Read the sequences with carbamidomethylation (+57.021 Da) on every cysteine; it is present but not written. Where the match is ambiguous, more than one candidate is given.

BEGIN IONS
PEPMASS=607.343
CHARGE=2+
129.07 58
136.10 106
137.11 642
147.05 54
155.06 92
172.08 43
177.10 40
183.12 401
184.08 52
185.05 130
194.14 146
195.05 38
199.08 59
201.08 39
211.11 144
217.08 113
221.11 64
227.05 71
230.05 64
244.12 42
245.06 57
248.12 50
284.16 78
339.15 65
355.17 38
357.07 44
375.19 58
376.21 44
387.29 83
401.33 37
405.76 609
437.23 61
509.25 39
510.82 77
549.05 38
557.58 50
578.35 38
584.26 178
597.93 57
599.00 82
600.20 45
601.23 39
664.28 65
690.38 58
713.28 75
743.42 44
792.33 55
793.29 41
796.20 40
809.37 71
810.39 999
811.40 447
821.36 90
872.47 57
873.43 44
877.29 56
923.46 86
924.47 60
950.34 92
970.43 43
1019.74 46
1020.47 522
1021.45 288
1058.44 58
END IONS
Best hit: GK(+8)PLPEYHVR(+10)
Estimated probability: 99%
Molecular formula: C43[13C]12H86N10[15N]6O14
Theoretical neutral mass: 1212.6734 Da
Cleavages seen: 7 of 9
Protein match: DNA-dependent protein kinase catalytic subunit (PRKDC, P78527)
Matched peaks: y1 (185.05) | y2 (284.16) | y4 (584.26) | y5 (713.28) | y6 (810.39) | y6++ (405.76) | y7 (923.46) | y8 (1020.47) | y8++ (510.82) | b2 (194.14) | y6-H2O (792.33) | b2-NH3 (177.10) | b4-NH3 (387.29) | imm(Y) (136.10) | y6 iso1 (811.40) | y7 iso1 (924.47) | y8 iso1 (1021.45)

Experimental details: Sample origin: Homo sapiens. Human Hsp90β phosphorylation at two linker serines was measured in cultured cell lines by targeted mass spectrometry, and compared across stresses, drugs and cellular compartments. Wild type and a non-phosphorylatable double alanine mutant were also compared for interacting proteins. Instrument for these spectra: Orbitrap Fusion. Expect fragment mass errors of up to 0.5 m/z.